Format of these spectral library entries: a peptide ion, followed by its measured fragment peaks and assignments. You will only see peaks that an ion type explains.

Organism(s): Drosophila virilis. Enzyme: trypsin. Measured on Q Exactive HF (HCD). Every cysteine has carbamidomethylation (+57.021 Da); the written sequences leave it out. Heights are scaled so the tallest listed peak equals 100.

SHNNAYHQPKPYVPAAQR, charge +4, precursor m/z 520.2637
169.10 2% "internal PA"
175.12 10% "y1"
197.10 3% "a2"
225.10 29% "b2"
226.16 9% "internal PK"
233.13 13% "internal PY-CO"
261.12 12% "internal PY"
266.12 3% "internal HQ"
271.66 29% "y5^2"
303.18 2% "y2"
357.19 2% "y3-NH3"
360.19 3% "internal PYV"
374.21 17% "y3"
412.68 3% "b7^2"
445.25 28% "y4"
476.71 9% "b8^2"
524.22 10% "b5"
525.28 2% "y5-NH3"
542.30 100% "y5"
589.27 2% "b10^2"
670.26 2% "b6-NH3"
687.29 8% "b6"
719.34 3% "b12^2"
824.34 6% "b7"
901.50 6% "y8"
952.40 11% "b8"
Est. probability: 0.99

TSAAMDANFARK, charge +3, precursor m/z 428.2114
104.05 63% "immonium M"
120.08 13% "immonium F"
129.10 16% "y1-H2O"
161.09 86% "a2"
189.09 22% "b2"
230.11 19% "internal SAA"
242.11 16% "b3-H2O"
374.25 20% "y3"
476.74 43% "y8^2"
512.26 14% "y9^2"
521.32 24% "y4"
618.34 16% "y5-NH3"
706.40 47% "y6"
804.40 16% "y7-NH3"
821.43 100% "y7"
952.47 28% "y8"
1023.51 15% "y9"
Est. probability: 0.99